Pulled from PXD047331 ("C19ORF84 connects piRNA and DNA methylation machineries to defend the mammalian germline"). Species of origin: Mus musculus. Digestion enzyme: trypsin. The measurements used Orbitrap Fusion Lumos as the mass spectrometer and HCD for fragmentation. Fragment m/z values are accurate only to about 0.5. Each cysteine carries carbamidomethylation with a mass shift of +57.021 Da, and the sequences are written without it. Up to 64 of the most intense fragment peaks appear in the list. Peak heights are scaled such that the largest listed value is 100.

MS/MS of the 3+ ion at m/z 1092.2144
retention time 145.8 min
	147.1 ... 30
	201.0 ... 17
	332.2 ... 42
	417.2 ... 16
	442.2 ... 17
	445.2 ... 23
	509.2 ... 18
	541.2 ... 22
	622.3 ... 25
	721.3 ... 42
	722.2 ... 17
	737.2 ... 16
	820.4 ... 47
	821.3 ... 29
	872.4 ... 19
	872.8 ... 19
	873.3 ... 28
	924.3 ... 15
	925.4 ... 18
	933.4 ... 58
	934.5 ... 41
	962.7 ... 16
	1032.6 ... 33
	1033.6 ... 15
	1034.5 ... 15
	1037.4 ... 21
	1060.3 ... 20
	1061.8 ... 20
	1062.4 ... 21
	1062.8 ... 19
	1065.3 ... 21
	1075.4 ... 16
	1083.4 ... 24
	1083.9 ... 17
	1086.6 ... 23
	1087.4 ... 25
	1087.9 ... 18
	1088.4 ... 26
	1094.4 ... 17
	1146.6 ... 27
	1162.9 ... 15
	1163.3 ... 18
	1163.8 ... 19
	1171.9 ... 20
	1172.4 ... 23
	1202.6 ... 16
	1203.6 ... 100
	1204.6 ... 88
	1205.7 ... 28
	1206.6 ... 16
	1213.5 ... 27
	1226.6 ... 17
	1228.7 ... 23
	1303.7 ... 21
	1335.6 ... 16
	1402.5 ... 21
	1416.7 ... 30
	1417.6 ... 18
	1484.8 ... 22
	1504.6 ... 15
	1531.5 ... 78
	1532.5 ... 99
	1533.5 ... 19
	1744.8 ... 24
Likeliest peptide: SEDIYEITGHEGAEPETNVGNVIVVLNTFK [0.99]
Theoretical neutral mass: 3273.6041 Da; Error: +5.3 ppm; Matched intensity: 51%; Bonds covered: 16 of 29; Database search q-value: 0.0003; Order not shown by the fragments: S1-D3, Y5-E6, T8-A13, P15-T17, N18-V19, N27-F29
Annotation: y1 (147.1), y4 (509.2), y5 (622.3), y6 (721.3), y7 (820.4), y8 (933.4), y9 (1032.6), y10 (1146.6), y11 (1203.6), y13 (1416.7), y16++ (872.8), y23++ (1213.5), b3 (332.2), b4 (445.2), b6 (737.2), b13 (1402.5), b14 (1531.5), b22++ (1171.9), b20++ or y20++ (1065.3), y6 isotope (722.2), y7 isotope (821.3), y8 isotope (934.5), y9 isotope (1033.6), y11 isotope (1204.6), y13 isotope (1417.6)